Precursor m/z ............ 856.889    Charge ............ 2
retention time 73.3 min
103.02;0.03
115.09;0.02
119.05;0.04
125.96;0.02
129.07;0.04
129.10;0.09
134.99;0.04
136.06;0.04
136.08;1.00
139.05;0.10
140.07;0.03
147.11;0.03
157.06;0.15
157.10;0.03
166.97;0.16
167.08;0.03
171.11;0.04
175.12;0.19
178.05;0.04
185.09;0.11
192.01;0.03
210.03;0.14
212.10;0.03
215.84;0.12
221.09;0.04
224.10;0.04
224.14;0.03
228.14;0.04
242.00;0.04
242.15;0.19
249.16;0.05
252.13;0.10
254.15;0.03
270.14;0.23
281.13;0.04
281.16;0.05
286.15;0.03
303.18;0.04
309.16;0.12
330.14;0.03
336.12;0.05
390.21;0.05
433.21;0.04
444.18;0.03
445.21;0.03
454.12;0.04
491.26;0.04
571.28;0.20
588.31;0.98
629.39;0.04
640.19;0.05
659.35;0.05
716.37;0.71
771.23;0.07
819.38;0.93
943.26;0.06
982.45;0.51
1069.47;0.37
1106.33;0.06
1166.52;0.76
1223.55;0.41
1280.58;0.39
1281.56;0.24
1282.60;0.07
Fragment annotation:
  129.07 a2
  136.08 Imm-Y
  139.05 b2-18
  157.06 b2
  157.10 internal PS-28
  167.08 internal PS-18
  171.11 internal GL
  175.12 y1
  185.09 internal PS
  212.10 internal GGP
  221.09 internal YG
  242.15 a3
  252.13 b3-18
  270.14 b3
  286.15 y2-17
  303.18 y2
  390.21 y3
  433.21 b4
  491.26 y4
  571.28 y5-17
  588.31 y5
  659.35 y6
  716.37 y7
  819.38 y8
  982.45 y9
  1069.47 y10
  1166.52 y11
  1223.55 y12
  1280.58 y13
Ranked matches:
1. [+42.0106]-GGLYGGPSYCGAPTSQR (very low)

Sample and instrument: Cleavage enzyme: trypsin. Instrument of acquisition: Q Exactive HF.